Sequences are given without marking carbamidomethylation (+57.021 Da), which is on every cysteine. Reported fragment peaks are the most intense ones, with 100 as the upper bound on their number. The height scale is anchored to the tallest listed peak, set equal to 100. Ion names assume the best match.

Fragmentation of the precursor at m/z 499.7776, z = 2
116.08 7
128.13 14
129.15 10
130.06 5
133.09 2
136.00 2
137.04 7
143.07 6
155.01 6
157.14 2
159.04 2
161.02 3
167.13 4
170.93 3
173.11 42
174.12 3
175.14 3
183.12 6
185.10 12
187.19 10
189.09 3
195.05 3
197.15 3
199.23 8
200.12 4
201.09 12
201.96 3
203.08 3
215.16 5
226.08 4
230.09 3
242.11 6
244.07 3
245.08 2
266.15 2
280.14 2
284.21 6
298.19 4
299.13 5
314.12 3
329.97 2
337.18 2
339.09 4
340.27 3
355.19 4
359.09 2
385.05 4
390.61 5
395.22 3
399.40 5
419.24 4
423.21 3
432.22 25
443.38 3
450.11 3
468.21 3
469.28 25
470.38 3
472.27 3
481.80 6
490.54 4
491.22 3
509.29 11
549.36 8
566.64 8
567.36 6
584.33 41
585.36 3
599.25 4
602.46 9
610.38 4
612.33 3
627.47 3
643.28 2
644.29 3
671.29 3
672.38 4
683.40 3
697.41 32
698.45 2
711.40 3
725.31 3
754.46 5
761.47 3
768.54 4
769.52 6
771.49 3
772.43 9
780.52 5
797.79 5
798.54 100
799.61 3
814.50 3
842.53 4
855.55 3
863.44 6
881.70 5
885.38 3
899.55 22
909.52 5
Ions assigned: 185.10 y1 | 298.19 y2 | 355.19 y3 | 469.28 y4 | 584.33 y5 | 697.41 y6 | 798.54 y7 | 899.55 y8 | 201.09 b2 | 644.29 b6 | 814.50 b8 | 167.13 y1-H2O | 183.12 b2-H2O | 284.21 b3-H2O | 683.40 b7-H2O | 173.11 a2 | 470.38 y4 M+1 | 585.36 y5 M+1 | 698.45 y6 M+1 | 799.61 y7 M+1
Leading candidate: VTTLDNGLR[Label:13C(6)15N(4)] [99%]
Mods: a heavy SILAC label on R9; Chemical formula: C35[13C]6H73N9[15N]4O15; Precursor error: -2.5 ppm; Bonds covered: 8 of 8; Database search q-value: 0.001; Protein: Mitochondrial-processing peptidase subunit alpha (PMPCA, Q10713); Species: Homo sapiens; Neutral mass: 997.541 Da; Residues whose order the peaks leave open: none

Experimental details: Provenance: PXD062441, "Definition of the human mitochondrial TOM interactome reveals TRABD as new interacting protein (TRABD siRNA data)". Sample species: Homo sapiens. Recorded for this sample: strain: HEK293 Flp-In T-REx; material: whole cell lysate; medium: SILAC DMEM high glucose with 10% dialyzed FBS; time: 72 h after siRNA transfection; silac mix: TRABD siRNA versus non-targeting siRNA. Proteolysis: trypsin. Measured on Orbitrap Ascend (HCD). Fragment m/z values are accurate only to about 0.5.